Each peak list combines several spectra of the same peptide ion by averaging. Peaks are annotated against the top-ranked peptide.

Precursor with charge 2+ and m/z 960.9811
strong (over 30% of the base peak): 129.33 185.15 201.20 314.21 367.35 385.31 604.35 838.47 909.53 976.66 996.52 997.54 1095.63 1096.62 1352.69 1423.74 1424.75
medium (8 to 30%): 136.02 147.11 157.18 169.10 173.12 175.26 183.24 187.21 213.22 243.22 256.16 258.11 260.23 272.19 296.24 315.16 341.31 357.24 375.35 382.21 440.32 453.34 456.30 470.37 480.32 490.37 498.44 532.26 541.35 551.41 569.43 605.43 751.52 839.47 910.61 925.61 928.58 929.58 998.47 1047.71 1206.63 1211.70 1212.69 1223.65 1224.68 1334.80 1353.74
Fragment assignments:
y_9+ 996.52
b_3+ 314.21
b_4+ 385.31
b_2+ 201.20
y_9+ M+1 997.54
y_7+ 838.47
y_10+ 1095.63
y_8+ 909.53
y_12+ 1352.69
y_13+ 1423.74
y_13+ M+1 1424.75
b_4-H2O+ 367.35
y_5+ 604.35
y_10+ M+1 1096.62
y_7+ M+1 839.47
b_5+ 498.44
y_12+ M+1 1353.74
b_3-H2O+ 296.24
y_2+ 260.23
y_6+ 751.52
y_11-NH3+ 1206.63
y_11+ 1223.65
a_2+ 173.12
a_4+ or y_3-H2O+ 357.24
y_1+ 147.11
b_5-H2O+ 480.32
y_8+ M+1 910.61
a_6+ 541.35
a_5+ 470.37
b_2-H2O+ 183.24
b_6+ 569.43
y_3+ 375.35
b_9+ 925.61
y_5+ M+1 605.43
y_11+ M+1 1224.68
y_4+ 490.37
b_6-H2O+ 551.41
y_2-NH3+ 243.22
Suggested sequence: EALALAEQVSASFNDDLK 0.99
Modified residues: none
Bonds covered: 16 of 17

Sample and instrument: This sample is of Zea mays origin. The fragments were produced by HCD. Fragment masses are of low resolution, good to about 0.5 m/z.